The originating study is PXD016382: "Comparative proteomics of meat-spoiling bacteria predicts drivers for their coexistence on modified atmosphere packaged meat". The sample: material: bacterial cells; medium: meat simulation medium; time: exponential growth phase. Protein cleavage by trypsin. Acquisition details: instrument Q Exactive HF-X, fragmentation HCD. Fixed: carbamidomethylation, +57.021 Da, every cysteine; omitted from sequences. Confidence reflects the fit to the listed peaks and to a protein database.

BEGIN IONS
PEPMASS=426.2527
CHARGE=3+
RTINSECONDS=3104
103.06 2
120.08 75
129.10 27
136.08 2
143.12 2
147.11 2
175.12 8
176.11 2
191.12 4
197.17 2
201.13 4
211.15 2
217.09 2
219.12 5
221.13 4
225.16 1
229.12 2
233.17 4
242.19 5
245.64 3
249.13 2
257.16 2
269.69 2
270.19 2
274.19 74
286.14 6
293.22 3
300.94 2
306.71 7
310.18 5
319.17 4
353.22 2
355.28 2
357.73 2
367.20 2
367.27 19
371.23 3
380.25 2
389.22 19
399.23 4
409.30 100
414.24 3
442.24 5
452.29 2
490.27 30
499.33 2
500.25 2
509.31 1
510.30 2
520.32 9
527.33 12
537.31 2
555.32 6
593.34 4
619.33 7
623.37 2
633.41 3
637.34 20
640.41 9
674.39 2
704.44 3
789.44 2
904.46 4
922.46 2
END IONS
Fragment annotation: immonium F = 120.08, y1+ = 175.12, internal-LN[Deamidated]-CO = 201.13, internal-TD = 217.09, internal-FT-CO = 221.13, b2-NH3+ = 225.16, internal-LN[Deamidated] = 229.12, b2+ = 242.19, y4++ = 245.64, internal-FT = 249.13, y2-NH3+ = 257.16, y2+ = 274.19, internal-LN[Deamidated]G = 286.14, y5++ = 319.17, b3+ = 355.28, y6-NH3++ = 367.20, y3+ = 389.22, internal-LN[Deamidated]GL = 399.23, internal-KLN[Deamidated]G = 414.24, b4-H2O+ = 452.29, y4+ = 490.27, a5+ = 499.33, b5-NH3+ = 510.30, b5+ = 527.33, y5-H2O+ = 619.33, y5+ = 637.34, b6+ = 640.41, y7-H2O+ = 789.44, y8-H2O+ = 904.46
Putative peptide: LKLN[Deamidated]GLFTDVR
Confidence in the match: firm
Other contenders: none found
Error: +13.8 ppm; Share of listed intensity explained: 56%; Cleavages seen: 8 of 10; Neutral mass: 1275.736 Da